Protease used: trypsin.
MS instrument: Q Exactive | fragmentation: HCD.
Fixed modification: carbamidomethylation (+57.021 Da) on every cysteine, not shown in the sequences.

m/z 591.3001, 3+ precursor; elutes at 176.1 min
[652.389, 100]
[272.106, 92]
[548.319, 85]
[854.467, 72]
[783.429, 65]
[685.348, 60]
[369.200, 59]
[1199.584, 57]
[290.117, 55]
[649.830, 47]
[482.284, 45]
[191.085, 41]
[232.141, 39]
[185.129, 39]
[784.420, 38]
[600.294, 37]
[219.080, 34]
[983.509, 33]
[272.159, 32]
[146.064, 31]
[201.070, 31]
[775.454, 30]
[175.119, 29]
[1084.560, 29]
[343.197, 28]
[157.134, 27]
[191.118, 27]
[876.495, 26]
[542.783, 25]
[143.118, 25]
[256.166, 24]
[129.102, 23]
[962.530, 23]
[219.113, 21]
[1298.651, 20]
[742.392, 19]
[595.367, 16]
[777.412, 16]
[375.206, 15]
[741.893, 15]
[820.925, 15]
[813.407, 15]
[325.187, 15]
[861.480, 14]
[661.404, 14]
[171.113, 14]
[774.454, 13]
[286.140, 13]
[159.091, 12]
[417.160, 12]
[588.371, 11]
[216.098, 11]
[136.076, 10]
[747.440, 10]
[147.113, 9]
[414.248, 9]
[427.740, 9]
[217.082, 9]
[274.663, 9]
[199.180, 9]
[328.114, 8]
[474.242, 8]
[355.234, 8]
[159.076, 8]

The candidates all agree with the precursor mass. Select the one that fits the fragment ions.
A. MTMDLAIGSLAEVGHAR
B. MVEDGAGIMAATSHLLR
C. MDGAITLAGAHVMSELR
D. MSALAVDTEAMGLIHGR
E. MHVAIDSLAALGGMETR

D; MSALAVDTEAMGLIHGR. Ion matches (b and y): 2 for A, 2 for B, 2 for C, 23 for D and 2 for E.

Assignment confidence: 99%
Peaks accounted for: 143.12 = int. AV-CO, 157.13 = int. AL-CO, 159.08 = int. SA, 171.11 = int. AV, 175.12 = y(1), 185.13 = int. AL, 191.09 = a(2), 201.07 = b(2)-H2O, 217.08 = int. DT, 219.08 = b(2), 232.14 = y(2), 256.17 = int. ALA, 272.11 = b(3)-H2O, 272.16 = int. SAL, 286.14 = int. AVD, 290.12 = b(3), 343.20 = int. SALA, 355.23 = int. ALAV, 369.20 = y(3), 417.16 = int. DTEA, 427.74 = y(8)++, 474.24 = b(5), 482.28 = y(4), 542.78 = y(10)++, 595.37 = y(5), 600.29 = y(11)++, 649.83 = y(12)++, 652.39 = y(6), 685.35 = y(13)++, 741.89 = y(14)++, 742.39 = y(14)++ isotope, 777.41 = y(15)++, 783.43 = y(7), 820.93 = y(16)++, 854.47 = y(8), 983.51 = y(9), 1084.56 = y(10), 1199.58 = y(11), 1298.65 = y(12)